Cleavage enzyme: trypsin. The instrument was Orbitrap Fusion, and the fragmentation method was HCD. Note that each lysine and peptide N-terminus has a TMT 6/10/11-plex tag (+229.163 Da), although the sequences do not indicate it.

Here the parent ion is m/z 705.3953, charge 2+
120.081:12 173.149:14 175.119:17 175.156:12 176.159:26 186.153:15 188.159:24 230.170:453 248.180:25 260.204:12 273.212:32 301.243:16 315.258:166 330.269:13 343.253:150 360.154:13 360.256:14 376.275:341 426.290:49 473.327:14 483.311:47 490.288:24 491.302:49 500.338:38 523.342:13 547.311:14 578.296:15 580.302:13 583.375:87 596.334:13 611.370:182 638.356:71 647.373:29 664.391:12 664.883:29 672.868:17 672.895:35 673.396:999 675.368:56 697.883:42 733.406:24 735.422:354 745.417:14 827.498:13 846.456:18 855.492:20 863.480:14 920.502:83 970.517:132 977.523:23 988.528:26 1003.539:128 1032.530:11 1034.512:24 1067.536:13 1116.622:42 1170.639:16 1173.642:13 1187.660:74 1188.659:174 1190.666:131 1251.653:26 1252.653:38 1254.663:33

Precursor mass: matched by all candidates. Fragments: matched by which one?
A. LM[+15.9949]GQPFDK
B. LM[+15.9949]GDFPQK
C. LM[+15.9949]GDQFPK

Answer: A
Count of matched b and y ions: 11 for A, 8 for B and 9 for C.

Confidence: high
Fragment annotation: 376.28 y1; 491.30 y2; 735.42 y4; 863.48 y5; 920.50 y6; 1067.54 y7; 343.25 b1; 490.29 b2; 547.31 b3; 675.37 b4; 1034.51 b7; 846.46 y5-17; 1003.54 y7-64; 426.29 b2-64; 483.31 b3-64; 611.37 b4-64; 855.49 b6-64; 970.52 b7-64; 315.26 a1; 647.37 a4; 673.40 parent-64(2+); 360.15 internal PFD; 120.08 imm. F; 230.17 whole tag